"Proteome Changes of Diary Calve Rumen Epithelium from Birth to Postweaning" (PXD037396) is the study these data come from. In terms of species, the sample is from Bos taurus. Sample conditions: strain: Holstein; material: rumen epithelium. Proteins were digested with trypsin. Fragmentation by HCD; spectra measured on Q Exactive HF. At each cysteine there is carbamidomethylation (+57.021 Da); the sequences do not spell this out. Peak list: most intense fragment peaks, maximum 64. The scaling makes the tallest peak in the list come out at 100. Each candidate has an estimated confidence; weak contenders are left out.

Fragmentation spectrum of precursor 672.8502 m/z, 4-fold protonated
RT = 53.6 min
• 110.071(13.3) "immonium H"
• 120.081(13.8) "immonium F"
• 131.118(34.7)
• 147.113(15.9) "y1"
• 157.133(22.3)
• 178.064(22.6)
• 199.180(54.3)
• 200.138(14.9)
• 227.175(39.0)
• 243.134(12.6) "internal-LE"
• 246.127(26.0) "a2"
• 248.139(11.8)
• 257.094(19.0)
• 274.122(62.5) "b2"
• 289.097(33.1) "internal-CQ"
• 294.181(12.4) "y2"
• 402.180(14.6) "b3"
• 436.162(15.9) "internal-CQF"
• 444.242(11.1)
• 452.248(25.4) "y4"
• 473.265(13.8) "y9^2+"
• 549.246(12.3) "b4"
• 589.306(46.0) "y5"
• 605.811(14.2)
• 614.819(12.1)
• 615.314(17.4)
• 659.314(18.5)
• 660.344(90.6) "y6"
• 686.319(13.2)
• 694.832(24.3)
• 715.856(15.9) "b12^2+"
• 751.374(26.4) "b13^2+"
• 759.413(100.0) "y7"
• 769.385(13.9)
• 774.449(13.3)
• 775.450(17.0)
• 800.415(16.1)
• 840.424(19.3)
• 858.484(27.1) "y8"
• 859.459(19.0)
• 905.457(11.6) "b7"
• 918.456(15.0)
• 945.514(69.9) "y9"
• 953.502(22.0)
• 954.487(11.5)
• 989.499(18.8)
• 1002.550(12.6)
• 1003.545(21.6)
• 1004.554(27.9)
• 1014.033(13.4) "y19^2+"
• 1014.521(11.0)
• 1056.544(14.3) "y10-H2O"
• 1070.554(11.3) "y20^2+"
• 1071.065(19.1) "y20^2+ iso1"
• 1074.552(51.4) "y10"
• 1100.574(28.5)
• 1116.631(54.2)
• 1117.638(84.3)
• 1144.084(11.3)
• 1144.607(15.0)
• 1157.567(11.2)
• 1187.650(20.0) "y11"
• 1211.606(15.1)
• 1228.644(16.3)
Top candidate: ICQFLSRPLGEEALESVVAHSAFK, confident
Mods: only the fixed ones
Chemical formula: C120H190N32O36S
Monoisotopic mass: 2687.3741 Da
Mass error: -0.9 ppm
Explained intensity: 50%
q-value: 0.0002
Protein match: Sulfotransferase (SULT2B1, A1A4N6)
Organism: Bos taurus
Neutral mass: 2687.372 Da
Residues whose order the peaks leave open: I1-C2, S6-R7, P8-E12, S21-A22